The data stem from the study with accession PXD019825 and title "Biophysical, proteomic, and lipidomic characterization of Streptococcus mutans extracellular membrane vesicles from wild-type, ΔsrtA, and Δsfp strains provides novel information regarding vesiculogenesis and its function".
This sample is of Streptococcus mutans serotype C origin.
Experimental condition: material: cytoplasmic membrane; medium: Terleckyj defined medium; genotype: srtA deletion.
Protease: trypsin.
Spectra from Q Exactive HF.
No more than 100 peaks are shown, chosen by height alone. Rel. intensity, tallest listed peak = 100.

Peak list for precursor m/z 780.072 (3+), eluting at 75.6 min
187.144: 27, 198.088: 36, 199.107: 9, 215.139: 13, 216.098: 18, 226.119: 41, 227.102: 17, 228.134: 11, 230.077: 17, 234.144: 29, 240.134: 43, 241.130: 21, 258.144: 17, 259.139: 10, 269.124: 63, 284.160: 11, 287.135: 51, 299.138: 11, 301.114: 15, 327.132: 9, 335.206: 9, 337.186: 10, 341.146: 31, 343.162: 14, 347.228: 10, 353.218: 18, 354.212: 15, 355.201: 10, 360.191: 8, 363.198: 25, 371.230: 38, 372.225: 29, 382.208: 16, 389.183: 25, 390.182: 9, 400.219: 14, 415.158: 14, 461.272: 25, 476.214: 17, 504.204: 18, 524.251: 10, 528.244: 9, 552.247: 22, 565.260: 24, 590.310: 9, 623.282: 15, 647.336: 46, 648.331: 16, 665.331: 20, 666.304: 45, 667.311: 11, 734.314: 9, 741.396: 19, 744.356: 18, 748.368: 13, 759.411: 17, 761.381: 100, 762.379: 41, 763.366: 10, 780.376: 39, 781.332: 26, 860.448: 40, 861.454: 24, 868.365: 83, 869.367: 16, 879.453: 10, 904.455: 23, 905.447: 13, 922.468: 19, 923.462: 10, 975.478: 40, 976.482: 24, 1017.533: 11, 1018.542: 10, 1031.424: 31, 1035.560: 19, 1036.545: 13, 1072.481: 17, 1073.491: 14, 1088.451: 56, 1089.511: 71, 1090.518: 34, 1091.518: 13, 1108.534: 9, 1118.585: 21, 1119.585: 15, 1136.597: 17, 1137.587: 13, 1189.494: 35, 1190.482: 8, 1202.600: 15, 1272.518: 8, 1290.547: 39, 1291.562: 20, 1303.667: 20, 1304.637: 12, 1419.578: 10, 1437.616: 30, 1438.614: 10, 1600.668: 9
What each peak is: 761.381 -> y7, 1089.511 -> y10, 647.336 -> y6, 240.134 -> b2-H2O, 762.379 -> y7 M+1, 860.448 -> y8, 975.478 -> y9, 371.230 -> b3, 1090.518 -> y10 M+1, 234.144 -> y2, 461.272 -> y4, 389.183 -> int. PQY, 861.454 -> y8 M+1, 976.482 -> y9 M+1, 904.455 -> b7-H2O, 552.247 -> int. PQYY, 1118.585 -> b9-H2O, 665.331 -> int. PQYYL, 1303.667 -> y12, 922.468 -> b7, 741.396 -> b6-H2O, 1035.560 -> b8, 744.356 -> y7-NH3, 353.218 -> b3-H2O, 759.411 -> b6, 1136.597 -> b9, 258.144 -> b2, 1072.481 -> y10-NH3, 1202.600 -> y11, 301.114 -> int. NGE, 1119.585 -> b9-H2O M+1, 343.162 -> int. LND, 1073.491 -> y10-NH3 M+1, 415.158 -> int. NGEN, 905.447 -> b7-NH3, 1091.518 -> y10 M+2, 1017.533 -> b8-H2O, 1018.542 -> b8-H2O M+1, 347.228 -> y3, 590.310 -> y5
Ranking:
1) EKLPQYYLTLNDVNGENISK (confidence 99%)
Mods: none; Chemical formula: C104H164N26O35; Calculated monoisotopic mass: 2337.1852 Da; Share of listed intensity explained: 45%; Bonds covered: 15 of 19; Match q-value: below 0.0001; Taxon: Streptococcus mutans; Neutral mass: 2337.194 Da
Likely also present: GGTAIPENYFTTGYSDTSDTSR (3+), giving 216.098 -> b3, 287.135 -> b4, 363.198 -> y3, 400.219 -> b5, 565.260 -> y5, 666.304 -> y6, 781.332 -> y7, 868.365 -> y8, 1031.424 -> y9, 1088.451 -> y10, 1189.494 -> y11, 1290.547 -> y12, 1437.616 -> y13, 1600.668 -> y14